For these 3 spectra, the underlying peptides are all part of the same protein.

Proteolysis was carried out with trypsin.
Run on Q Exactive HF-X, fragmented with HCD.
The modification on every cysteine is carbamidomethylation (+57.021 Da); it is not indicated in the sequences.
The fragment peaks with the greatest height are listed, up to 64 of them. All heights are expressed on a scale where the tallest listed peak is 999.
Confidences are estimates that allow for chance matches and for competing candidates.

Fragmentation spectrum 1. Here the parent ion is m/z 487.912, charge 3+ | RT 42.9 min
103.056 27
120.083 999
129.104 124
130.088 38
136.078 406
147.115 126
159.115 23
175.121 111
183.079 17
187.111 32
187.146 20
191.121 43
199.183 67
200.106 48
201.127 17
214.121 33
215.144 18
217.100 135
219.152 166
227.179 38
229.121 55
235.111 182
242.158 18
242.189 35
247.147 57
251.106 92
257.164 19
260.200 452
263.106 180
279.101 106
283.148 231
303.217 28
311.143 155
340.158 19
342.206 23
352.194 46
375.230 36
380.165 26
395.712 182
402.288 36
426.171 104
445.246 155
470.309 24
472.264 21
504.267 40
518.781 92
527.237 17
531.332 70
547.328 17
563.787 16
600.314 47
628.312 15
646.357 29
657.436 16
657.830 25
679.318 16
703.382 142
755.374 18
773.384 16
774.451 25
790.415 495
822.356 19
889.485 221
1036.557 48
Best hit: FDYFVSGDEVKR (near certain)
Annotated peaks:
y1 175.121
y2 303.217
y3 402.288
y4 531.332
y5 646.357
y6 703.382
y6^2 352.194
y7 790.415
y7^2 395.712
y8 889.485
y8^2 445.246
y9 1036.557
y9^2 518.781
y10^2 600.314
y11^2 657.830
b2 263.106
b3 426.171
y4-H2O^2 257.164
y7-NH3 773.384
a2 235.111
int VS-CO 159.115
int VS 187.111
int EV-CO 201.127
int FV-CO 219.152
int EV 229.121
int FV 247.147
int DY-CO 251.106
int DY 279.101
int YF-CO 283.148
int YF 311.143
imm(F) 120.083
imm(Y) 136.078

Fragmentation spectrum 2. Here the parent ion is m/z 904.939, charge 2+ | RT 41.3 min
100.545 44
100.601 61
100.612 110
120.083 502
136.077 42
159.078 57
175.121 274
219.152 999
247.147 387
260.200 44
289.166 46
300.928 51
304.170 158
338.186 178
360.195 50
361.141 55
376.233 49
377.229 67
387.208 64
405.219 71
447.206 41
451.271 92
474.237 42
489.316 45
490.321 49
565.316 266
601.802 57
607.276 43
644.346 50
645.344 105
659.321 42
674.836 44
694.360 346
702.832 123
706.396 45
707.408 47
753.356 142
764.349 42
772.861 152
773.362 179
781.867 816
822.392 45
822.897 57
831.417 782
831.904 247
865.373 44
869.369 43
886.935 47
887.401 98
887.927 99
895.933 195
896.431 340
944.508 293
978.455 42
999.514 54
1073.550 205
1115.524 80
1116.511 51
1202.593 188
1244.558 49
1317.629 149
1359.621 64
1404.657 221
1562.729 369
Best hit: FVGTSDEELHENLYR (near certain)
Annotated peaks:
y1 175.121
y2 338.186
y3 451.271
y4 565.316
y5 694.360
y6 831.417
y7 944.508
y8 1073.550
y9 1202.593
y9^2 601.802
y10 1317.629
y10^2 659.321
y11 1404.657
y11^2 702.832
y12^2 753.356
y13 1562.729
y13^2 781.867
b2 247.147
b3 304.170
b4 405.219
b6 607.276
b8 865.373
b9 978.455
b10 1115.524
b11 1244.558
y13-H2O^2 772.861
y14-H2O^2 822.392
y14-NH3^2 822.897
b4-H2O 387.208
b5-H2O 474.237
a2 219.152
prec-H2O^2 895.933
prec-NH3^2 896.431
int GT 159.078
int GTSD 361.141
imm(F) 120.083
imm(Y) 136.077
y13-H2O^2 iso1 773.362

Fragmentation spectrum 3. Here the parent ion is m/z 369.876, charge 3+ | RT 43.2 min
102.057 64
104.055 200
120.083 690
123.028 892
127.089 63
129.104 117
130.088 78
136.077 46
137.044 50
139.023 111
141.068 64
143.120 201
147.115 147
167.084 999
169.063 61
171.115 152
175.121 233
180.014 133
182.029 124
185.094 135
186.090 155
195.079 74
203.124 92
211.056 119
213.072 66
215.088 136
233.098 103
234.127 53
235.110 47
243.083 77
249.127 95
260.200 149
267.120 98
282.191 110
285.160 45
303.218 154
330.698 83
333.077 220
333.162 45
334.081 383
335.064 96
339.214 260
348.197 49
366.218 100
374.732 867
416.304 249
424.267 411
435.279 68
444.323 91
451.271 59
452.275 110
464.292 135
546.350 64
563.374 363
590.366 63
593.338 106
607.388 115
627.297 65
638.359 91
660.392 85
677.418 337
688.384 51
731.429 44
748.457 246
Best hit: EMVANFLKR (near certain)
Annotated peaks:
y1 175.121
y2 303.218
y3 416.304
y4 563.374
y4^2 282.191
y5 677.418
y5^2 339.214
y6 748.457
y6^2 374.732
y7^2 424.267
y4-NH3 546.350
y5-NH3 660.392
y5-NH3^2 330.698
y6-NH3 731.429
y6-NH3^2 366.218
b2-H2O 243.083
a1 102.057
a2 233.098
int VA-CO 143.120
int VA 171.115
int AN 186.090
int VAN 285.160
int ANF 333.162
imm(M) 104.055
imm(F) 120.083

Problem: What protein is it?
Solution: HAD family phosphatase (RAK27_16300, A0AAW9K307, Carnobacterium maltaromaticum).

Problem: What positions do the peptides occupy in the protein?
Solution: FVGTSDEELHENLYR (45-59), EMVANFLKR (116-124), FDYFVSGDEVKR (131-142).

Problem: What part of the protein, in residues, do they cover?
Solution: Coverage: 36 of 220 residues, 16%.